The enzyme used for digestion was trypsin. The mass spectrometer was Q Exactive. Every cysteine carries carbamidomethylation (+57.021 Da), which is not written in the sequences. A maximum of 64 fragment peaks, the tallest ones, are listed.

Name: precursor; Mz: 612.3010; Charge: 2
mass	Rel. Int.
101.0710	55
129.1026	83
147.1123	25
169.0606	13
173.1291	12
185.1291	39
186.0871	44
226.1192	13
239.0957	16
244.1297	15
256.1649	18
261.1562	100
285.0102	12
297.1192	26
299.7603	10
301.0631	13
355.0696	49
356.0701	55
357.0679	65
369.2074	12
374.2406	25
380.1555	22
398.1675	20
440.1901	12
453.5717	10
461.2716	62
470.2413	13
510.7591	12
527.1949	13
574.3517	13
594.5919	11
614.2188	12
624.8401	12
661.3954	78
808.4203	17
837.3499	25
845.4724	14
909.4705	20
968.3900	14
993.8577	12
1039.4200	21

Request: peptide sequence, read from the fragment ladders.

Precursor (2+) at m/z 612.3010: neutral mass 1222.587 Da.

y ions in order from the C-terminus, measured from water plus a proton (19.018):
y1 147.1123: +128.0945 = K
y2 261.1562: +114.0439 = N
y3 374.2406: +113.0844 = L/I
y4 461.2716: +87.0310 = S
y5 574.3517: +113.0801 = L/I
y6 661.3954: +87.0437 = S
y7 808.4203: +147.0249 = M(+15.99)
y8 909.4705: +101.0502 = T
Intact peptide (MH+) less the final y ion: 314.12 = a gap that fits Q + W (order open)

These steps get as far as <314.12>TM[+15.9949]SLSLNK, leaving the gaps open. Each L may be isoleucine.

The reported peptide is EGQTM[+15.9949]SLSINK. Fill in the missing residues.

- EGQ: calculated 314.123, observed 314.12
The peptide's calculated mass is 1222.586 Da.

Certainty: secure
Identified fragments:
y1: 147.11
y2: 261.16
y3: 374.24
y4: 461.27
y5: 574.35
y6: 661.40
y7: 808.42
y8: 909.47
y1-H2O: 129.10
y2-NH3: 244.13
y8-CH4SO: 845.47
y9-NH3 2+: 510.76
b2-H2O: 169.06
b3-H2O: 297.12
b4-H2O: 398.17
immonium Q: 101.07